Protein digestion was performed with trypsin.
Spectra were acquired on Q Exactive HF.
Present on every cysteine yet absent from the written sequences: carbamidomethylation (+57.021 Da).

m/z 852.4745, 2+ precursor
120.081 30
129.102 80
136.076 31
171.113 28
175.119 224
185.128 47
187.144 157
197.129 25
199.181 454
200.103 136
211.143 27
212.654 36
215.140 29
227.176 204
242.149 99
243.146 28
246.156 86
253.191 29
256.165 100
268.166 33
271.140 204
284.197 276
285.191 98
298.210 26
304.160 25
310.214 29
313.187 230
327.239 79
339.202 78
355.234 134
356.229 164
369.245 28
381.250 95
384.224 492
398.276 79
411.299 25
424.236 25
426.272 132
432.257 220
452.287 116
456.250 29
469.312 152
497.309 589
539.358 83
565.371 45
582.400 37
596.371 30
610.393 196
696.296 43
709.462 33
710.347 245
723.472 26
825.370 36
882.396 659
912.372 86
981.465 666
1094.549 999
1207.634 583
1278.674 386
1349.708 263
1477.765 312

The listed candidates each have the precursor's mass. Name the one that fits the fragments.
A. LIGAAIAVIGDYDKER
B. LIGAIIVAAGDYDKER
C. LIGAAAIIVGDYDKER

Candidate C.

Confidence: 0.99
Annotation: {"imm. Y": 136.076, "internal-IG": 171.113, "y1": 175.119, "internal-AI": 185.128, "a2": 199.181, "internal-GAA": 200.103, "b2": 227.176, "internal-IGA": 242.149, "internal-AAI": 256.165, "internal-GAAA": 271.140, "b3": 284.197, "y2": 304.160, "internal-IGAA": 313.187, "a4": 327.239, "b4": 355.234, "a5": 398.276, "b5": 426.272, "y3": 432.257, "a6": 469.312, "b6": 497.309, "a7": 582.400, "b7": 610.393, "y5": 710.347, "b8": 723.472, "y6": 825.370, "y7": 882.396, "y8": 981.465, "y9": 1094.549, "y10": 1207.634, "y11": 1278.674, "y12": 1349.708, "y14": 1477.765}